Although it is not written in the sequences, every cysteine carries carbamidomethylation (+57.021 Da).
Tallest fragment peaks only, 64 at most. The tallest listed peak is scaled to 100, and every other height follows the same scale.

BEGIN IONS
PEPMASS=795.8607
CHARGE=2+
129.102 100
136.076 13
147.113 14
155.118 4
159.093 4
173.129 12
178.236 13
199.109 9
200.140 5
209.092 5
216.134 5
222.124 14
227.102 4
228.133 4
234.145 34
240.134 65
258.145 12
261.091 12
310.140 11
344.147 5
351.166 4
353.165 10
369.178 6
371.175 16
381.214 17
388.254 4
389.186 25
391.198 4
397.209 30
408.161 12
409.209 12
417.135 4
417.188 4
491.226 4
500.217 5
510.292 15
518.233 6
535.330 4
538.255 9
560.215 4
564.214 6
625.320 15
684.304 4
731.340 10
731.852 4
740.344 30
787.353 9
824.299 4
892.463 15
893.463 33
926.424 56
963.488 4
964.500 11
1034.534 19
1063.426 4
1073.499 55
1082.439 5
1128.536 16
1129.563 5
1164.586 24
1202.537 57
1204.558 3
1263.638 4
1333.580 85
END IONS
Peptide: EKMEFWDDLYSK, 99%
PTMs: none; Calculated mass: 1589.7072 Da; Mass error: -0.2 ppm; Intensity explained: 69%; Bond coverage: 11 of 11; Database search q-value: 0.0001; Source protein: Juvenile hormone esterase-like isoform X1 (LOC113498447, A0A7E5W0T6); Residues the ladder does not order: none
Peak identities:
y1-H2O: 129.102
imm(Y): 136.076
y1: 147.113
imm(W): 159.093
y2-H2O: 216.134
y2: 234.145
b2-H2O: 240.134
b2: 258.145
internal ME: 261.091
internal DDL: 344.147
b3-H2O: 371.175
b3: 389.186
y3: 397.209
internal MEF: 408.161
b6-H2O²⁺: 417.188
b4-H2O: 500.217
y4: 510.292
b4: 518.233
y5: 625.320
y11²⁺: 731.340
y6: 740.344
precursor-NH3²⁺: 787.353
y7: 926.424
b8-H2O: 1063.426
y8: 1073.499
y9: 1202.537
y10: 1333.580

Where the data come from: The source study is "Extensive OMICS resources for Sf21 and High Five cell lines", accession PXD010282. Species listed for the study: Spodoptera frugiperda and Trichoplusia ni. Conditions of this sample: strain: High Five; material: cells; extract: tryptic peptides, high pH reversed-phase prefractionated; method: MaxQuant Andromeda peak list, HCD FTMS. The peptides come from proteins digested with trypsin. Charge deconvolution was applied to those fragments whose charge was readable.